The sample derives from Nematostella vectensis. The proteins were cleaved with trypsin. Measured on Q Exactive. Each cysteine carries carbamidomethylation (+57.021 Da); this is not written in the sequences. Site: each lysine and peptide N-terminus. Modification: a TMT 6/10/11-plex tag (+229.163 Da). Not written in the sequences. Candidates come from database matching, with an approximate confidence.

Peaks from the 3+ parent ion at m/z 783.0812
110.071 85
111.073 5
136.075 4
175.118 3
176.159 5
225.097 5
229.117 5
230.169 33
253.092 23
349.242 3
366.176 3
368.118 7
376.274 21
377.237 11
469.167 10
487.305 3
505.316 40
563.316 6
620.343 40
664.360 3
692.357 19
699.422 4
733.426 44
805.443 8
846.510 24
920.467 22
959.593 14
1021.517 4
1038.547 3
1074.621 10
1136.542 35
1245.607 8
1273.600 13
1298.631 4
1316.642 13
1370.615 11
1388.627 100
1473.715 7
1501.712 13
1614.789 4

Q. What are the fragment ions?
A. 1388.627 -> b9+ | 110.071 -> H immonium | 733.426 -> y4+ | 505.316 -> y2+ | 620.343 -> y3+ | 1136.542 -> b7+ | 230.169 -> tag ion | 846.510 -> y5+ | 253.092 -> internal DH | 920.467 -> b5+ | 376.274 -> y1+ | 692.357 -> b3+ | 959.593 -> y6+ | 1501.712 -> b10+ | 1273.600 -> b8+ | 1370.615 -> b9-H2O+ | 377.237 -> b1+ | 1074.621 -> y7+ | 469.167 -> internal DTDH | 1245.607 -> a8+ | 805.443 -> b4+ | 368.118 -> internal DHD | 1473.715 -> a10+ | 563.316 -> b2+ | 111.073 -> H immonium M+1 | 225.097 -> internal DH-CO | 229.117 -> internal LD | 1021.517 -> b6+ | 1614.789 -> b11+ | 349.242 -> a1+ | 366.176 -> internal HDL | 664.360 -> a3+ | 487.305 -> y2-H2O+

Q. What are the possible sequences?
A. FWELDTDHDLLIDEK (0.99)